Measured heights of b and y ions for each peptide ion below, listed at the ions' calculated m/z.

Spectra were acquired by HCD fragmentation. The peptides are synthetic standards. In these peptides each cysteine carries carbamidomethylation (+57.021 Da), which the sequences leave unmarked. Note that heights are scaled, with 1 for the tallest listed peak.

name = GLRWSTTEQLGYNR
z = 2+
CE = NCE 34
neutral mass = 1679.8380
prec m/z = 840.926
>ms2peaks
1. [171.1128, 0.20] b2
2. [175.1190, 1.00] y1
3. [289.1619, 0.13] y2
4. [327.2139, 0.57] b3
5. [509.2467, 0.28] y4
6. [600.3253, 0.17] b5
7. [622.3307, 0.18] y5
8. [750.3893, 0.32] y6
9. [879.4319, 0.20] y7
10. [931.4632, 0.31] b8
11. [980.4796, 0.21] y8
12. [1059.5217, 0.24] b9
13. [1081.5272, 0.34] y9
14. [1168.5593, 0.63] y10
15. [1172.6058, 0.24] b10
16. [1229.6273, 0.32] b11
17. [1354.6385, 0.69] y11
18. [1506.7335, 0.16] b13
END

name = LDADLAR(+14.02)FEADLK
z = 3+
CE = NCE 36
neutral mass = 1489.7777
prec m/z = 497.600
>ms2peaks
1. [147.1128, 0.76] y1
2. [229.1183, 0.39] b2
3. [260.1969, 1.00] y2
4. [300.1554, 0.07] b3
5. [375.2238, 0.06] y3
6. [415.1823, 0.06] b4
7. [446.2609, 0.08] y4
8. [482.2665, 0.03] y8++
9. [538.8086, 0.15] y9++
10. [575.3035, 0.02] y5
11. [596.3220, 0.06] y10++
12. [631.8406, 0.22] y11++
13. [689.3541, 0.24] y12++
14. [722.3719, 0.04] y6
15. [892.4887, 0.02] y7
16. [963.5258, 0.05] y8
17. [1045.5312, 0.02] b9
18. [1116.5684, 0.09] b10
19. [1191.6368, 0.02] y10
20. [1231.5953, 0.09] b11
END

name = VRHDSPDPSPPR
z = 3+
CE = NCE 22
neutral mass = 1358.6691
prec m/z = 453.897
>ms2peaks
1. [254.6350, 0.02] b4++
2. [277.1583, 0.53] y5++
3. [298.1510, 0.13] b5++
4. [346.6774, 0.02] b6++
5. [369.2245, 0.15] y3
6. [383.1981, 0.25] y7++
7. [393.2357, 0.01] b3
8. [404.1908, 1.00] b7++
9. [426.7141, 0.03] y8++
10. [452.7172, 0.06] b8++
11. [456.2565, 0.08] y4
12. [496.2332, 0.07] b9++
13. [508.2627, 0.06] b4
14. [553.3093, 0.69] y5
15. [595.2947, 0.28] b5
16. [668.3362, 0.05] y6
17. [765.3890, 0.04] y7
18. [807.3744, 0.27] b7
END

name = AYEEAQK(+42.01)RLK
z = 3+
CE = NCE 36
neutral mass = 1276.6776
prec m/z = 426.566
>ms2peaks
1. [147.1128, 0.25] y1
2. [235.1077, 0.21] b2
3. [260.1969, 0.10] y2
4. [293.7054, 0.02] y4++
5. [357.7347, 0.10] y5++
6. [364.1503, 0.02] b3
7. [393.2532, 0.54] y6++
8. [416.2980, 0.35] y3
9. [457.7745, 0.33] y7++
10. [522.2958, 0.38] y8++
11. [586.4035, 0.85] y4
12. [603.8275, 0.15] y9++
13. [714.4621, 0.63] y5
14. [785.4992, 1.00] y6
15. [914.5418, 0.48] y7
16. [1043.5844, 0.14] y8
END